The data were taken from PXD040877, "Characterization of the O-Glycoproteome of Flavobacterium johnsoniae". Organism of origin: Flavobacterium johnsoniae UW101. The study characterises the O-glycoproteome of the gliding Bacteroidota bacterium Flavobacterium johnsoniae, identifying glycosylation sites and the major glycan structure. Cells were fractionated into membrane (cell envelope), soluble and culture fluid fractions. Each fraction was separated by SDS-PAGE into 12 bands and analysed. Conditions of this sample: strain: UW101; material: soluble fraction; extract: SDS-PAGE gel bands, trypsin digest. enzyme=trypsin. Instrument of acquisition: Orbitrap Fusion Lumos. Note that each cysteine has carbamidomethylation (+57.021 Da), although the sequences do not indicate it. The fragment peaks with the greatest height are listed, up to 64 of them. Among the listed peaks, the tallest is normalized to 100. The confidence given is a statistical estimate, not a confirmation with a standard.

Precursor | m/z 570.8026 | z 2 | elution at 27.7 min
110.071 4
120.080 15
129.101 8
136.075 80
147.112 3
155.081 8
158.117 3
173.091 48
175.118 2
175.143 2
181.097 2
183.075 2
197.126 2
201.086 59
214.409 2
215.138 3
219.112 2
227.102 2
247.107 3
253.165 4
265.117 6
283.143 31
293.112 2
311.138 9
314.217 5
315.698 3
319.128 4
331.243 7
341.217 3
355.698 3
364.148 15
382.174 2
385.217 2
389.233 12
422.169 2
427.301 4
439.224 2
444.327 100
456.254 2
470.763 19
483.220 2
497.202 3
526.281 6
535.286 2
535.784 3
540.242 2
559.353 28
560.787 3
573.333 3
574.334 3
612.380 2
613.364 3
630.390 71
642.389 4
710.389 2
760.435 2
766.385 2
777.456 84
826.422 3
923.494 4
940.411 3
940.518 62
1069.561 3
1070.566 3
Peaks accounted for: {"120.080": "imm F", "129.101": "y1-18", "136.075": "imm Y", "147.112": "y1", "173.091": "a2", "183.075": "b2-18", "201.086": "b2", "219.112": "internal FA", "265.117": "internal EY-28", "283.143": "internal YF-28", "293.112": "internal EY", "311.138": "internal YF", "314.217": "y2-17", "315.698": "y5^2", "331.243": "y2", "364.148": "b3", "382.174": "internal YFA", "389.233": "y6^2", "427.301": "y3-17", "444.327": "y3", "470.763": "y7^2", "497.202": "internal YFAD", "526.281": "y8-18^2", "535.286": "y8^2", "535.784": "y8^2 iso1", "559.353": "y4", "612.380": "y5-18", "613.364": "y5-17", "630.390": "y5", "760.435": "y6-17", "777.456": "y6", "923.494": "y7-17", "940.518": "y7", "1069.561": "y8", "1070.566": "y8 iso1"}
Shortlist:
  AEYFADIR[Dimethyl]K, 90%
PTMs: dimethylation on R8 | Chemical formula: C53H81N13O15 | Calculated monoisotopic mass: 1139.5975 Da | Precursor error: -6.0 ppm | Bond coverage: 8 of 8 | From protein: Orotidine 5'-phosphate decarboxylase (pyrF, A5FHG4) | Protein positions: 192-200 | Taxon: Flavobacterium johnsoniae | Order not fixed by the main ion series: none